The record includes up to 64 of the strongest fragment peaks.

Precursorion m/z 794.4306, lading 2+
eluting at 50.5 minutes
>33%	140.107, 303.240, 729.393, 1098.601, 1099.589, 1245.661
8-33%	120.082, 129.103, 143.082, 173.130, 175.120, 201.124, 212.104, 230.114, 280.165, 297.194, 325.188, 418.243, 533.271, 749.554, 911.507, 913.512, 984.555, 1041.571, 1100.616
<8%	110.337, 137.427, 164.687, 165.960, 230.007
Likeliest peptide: AASIFGGAK[+56.0262]PVDTAAR
Posterior probability: 0.90
Also possible: none found
PTMs: propionylation on K9; Bond coverage: 11 of 15; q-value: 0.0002; Neutral mass: 1586.847 Da; Stretches of unproven order: P10-V11, T13-A15
Fragment ions:
729.393: y7
1098.601: y11
1245.661: y12
418.243: y4
1041.571: y10
230.114: b3
212.104: b3-H2O
325.188: b4-H2O
175.120: y1
913.512: y8
120.082: immonium F
143.082: b2
201.124: internal SI
173.130: internal SI-CO
984.555: y9
533.271: y5

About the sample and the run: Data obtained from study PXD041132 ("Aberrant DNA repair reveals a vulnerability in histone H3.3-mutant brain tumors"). The sample derives from Homo sapiens. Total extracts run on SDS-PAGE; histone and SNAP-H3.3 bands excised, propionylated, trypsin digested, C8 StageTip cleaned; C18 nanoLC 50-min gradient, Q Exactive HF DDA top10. Cleaved with trypsin. Acquired on Q Exactive HF with HCD.